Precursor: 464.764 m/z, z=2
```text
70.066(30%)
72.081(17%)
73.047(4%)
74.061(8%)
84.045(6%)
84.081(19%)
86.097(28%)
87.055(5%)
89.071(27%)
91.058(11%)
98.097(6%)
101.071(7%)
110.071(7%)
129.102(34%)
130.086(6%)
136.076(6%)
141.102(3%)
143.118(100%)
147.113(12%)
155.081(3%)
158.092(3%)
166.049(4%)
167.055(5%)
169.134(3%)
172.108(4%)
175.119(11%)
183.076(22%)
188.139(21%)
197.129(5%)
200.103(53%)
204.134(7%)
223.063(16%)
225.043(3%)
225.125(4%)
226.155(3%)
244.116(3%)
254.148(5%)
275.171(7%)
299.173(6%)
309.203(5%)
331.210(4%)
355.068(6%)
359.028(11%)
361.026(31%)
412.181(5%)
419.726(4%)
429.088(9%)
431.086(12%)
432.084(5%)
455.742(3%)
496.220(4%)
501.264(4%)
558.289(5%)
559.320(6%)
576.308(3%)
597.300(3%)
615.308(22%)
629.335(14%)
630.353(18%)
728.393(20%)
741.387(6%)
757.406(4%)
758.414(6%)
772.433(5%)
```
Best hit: [+57.0215]-LQAAGNAVK
How sure: fair, 75%
Runners-up: none of these (speculative, 25%)
Assignments: a1 at 143.118 | int(AAG) at 200.103 | y1-H2O at 129.102 | L/I immonium at 86.097 | K-NH3 immonium at 84.081 | y7 at 630.353 | V immonium at 72.081 | y1 at 147.113 | Q immonium at 101.071 | Q-NH3 immonium at 84.045 | y8-NH3 at 741.387 | y1-NH3 at 130.086 | b2 at 299.173 | y8 at 758.414 | y6 at 559.320 | N immonium at 87.055

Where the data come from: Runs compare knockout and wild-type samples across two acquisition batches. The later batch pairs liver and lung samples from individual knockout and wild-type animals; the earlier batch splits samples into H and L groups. Recorded for this sample: material: lung. Protein digestion was performed with trypsin. Fragmented by HCD.